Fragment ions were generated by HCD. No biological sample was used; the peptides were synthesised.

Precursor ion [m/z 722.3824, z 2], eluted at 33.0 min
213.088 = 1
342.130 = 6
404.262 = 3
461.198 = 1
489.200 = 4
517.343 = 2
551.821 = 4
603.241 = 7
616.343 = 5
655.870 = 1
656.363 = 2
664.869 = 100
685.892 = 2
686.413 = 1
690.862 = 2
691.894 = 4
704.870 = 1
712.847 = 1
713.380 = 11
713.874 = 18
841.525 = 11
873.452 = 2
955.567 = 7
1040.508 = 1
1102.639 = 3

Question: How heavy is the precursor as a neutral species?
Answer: Multiplying (m/z − 1.00728) by 2 gives a neutral mass of 1442.750 Da.

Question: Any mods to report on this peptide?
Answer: None to report.

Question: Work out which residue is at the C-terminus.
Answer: K = lysine.

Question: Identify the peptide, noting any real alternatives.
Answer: DPEFNPNLIRTK (confident, 99%)

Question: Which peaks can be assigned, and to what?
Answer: b2 at 213.088, b3 at 342.130, y3 at 404.262, b4 at 489.200, y4 at 517.343, y9++ at 551.821, b5 at 603.241, y10++ at 616.343, y11-H2O++ at 655.870, y11-NH3++ at 656.363, y11++ at 664.869, precursor-H2O++ at 713.380, precursor-NH3++ at 713.874, y7 at 841.525, y8 at 955.567, b9 at 1040.508, y9 at 1102.639

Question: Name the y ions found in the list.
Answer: y3, y4, y7, y8, y9, y10 and y11.

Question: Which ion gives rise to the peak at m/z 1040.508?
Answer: The peak at m/z 1040.508 comes from b9, that is, the first 9 residues (DPEFNPNLI), charge 1+.

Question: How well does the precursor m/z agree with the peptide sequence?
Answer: Computed m/z 722.3832, giving -1.1 ppm error.